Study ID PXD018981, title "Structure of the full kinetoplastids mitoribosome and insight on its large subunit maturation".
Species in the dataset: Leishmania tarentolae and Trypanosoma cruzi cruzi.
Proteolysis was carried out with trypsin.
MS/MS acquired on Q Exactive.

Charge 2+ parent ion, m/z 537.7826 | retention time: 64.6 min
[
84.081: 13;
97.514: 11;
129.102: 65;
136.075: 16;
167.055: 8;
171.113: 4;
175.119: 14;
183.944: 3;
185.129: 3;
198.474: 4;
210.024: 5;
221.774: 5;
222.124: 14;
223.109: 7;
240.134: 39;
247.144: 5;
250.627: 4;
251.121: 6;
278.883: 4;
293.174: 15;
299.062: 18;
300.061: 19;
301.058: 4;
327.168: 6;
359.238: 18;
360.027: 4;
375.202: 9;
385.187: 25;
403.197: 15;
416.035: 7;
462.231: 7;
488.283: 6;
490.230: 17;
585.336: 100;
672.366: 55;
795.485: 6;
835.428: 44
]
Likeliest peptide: [Gln->pyro-Glu]-QKYSPEALR (99%)
Modifications: cyclisation to pyroglutamate on the N-terminus
Chemical formula: C48H75N13O15
Error: +0.1 ppm
Matched intensity: 69%
Backbone bonds with an ion: 6 of 8
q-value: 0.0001
Measured neutral mass: 1073.551 Da
Order taken from the database: Q1-K2, A7-L8
Peak identities: y5 585.336 | y6 672.366 | y7 835.428 | b2 240.134 | b3-H2O 385.187 | y3 359.238 | b4 490.230 | immonium Y 136.075 | b3 403.197 | y5^2+ 293.174 | y1 175.119 | b2-H2O 222.124 | immonium K-NH3 84.081 | a3 375.202 | b2-NH3 223.109 | a4 462.231 | y4 488.283 | internal AL 185.129